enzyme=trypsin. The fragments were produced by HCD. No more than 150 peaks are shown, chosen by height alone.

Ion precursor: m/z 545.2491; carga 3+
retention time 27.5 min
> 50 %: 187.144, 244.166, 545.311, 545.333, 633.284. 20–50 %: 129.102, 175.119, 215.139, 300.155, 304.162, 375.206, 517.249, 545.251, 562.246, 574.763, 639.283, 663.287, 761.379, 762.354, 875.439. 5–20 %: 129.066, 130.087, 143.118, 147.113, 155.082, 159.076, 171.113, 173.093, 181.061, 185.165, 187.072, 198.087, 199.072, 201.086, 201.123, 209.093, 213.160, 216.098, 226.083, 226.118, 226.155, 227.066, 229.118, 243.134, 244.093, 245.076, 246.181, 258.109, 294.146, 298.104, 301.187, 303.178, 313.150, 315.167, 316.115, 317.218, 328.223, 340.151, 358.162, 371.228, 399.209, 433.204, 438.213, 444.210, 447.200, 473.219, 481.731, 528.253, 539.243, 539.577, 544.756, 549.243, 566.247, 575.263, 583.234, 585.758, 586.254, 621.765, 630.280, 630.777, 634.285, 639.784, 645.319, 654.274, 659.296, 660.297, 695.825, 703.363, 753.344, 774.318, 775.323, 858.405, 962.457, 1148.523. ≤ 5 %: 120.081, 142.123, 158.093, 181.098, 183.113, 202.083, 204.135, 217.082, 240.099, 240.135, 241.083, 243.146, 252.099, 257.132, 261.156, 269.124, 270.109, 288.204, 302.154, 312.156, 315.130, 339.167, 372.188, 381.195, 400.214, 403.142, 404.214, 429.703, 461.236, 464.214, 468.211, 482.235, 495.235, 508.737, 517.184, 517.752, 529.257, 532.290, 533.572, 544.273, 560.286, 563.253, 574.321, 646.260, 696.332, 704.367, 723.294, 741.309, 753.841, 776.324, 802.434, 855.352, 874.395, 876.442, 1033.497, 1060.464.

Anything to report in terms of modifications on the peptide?
None to report.

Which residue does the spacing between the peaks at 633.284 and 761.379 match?
A residue mass of 128.095, that of lysine (K), matches the observed gap of 128.095.

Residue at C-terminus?
Arginine (R)

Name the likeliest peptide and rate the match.
#1 QDLEDASNKAEEER	very strong

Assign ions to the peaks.
633.284 → y5
562.246 → y4
175.119 → y1
574.763 → y10^2+
304.162 → y2
545.251 → prec^3+
761.379 → y6
639.283 → y11^2+
517.249 → y9^2+
227.066 → b2-NH3
634.285 → y5 M+1
630.280 → y11-H2O^2+
583.234 → b5-H2O
226.083 → b2-H2O
481.731 → y8^2+
630.777 → y11-H2O^2+ M+1
298.104 → internal EDA-H2O
433.204 → y3
962.457 → y8
539.243 → prec-H2O^3+
438.213 → y7^2+
244.093 → b2
639.784 → y11^2+ M+1
539.577 → prec-H2O^3+ M+1
654.274 → b6-H2O
566.247 → y10-NH3^2+
695.825 → y12^2+
340.151 → b3-NH3
575.263 → y10^2+ M+1
753.344 → y13^2+
473.219 → y8-NH3^2+
358.162 → internal DLE
1148.523 → y10
316.115 → internal EDA
216.098 → a2
741.309 → b7-H2O
563.253 → y4 M+1
372.188 → y6-H2O^2+
468.211 → b4-H2O
381.195 → y6^2+
482.235 → y8^2+ M+1
339.167 → b3-H2O
158.093 → y1-NH3
1033.497 → y9
696.332 → y12^2+ M+1
855.352 → b8-H2O
517.752 → y9^2+ M+1
753.841 → y13^2+ M+1
508.737 → y9-NH3^2+
429.703 → y7-NH3^2+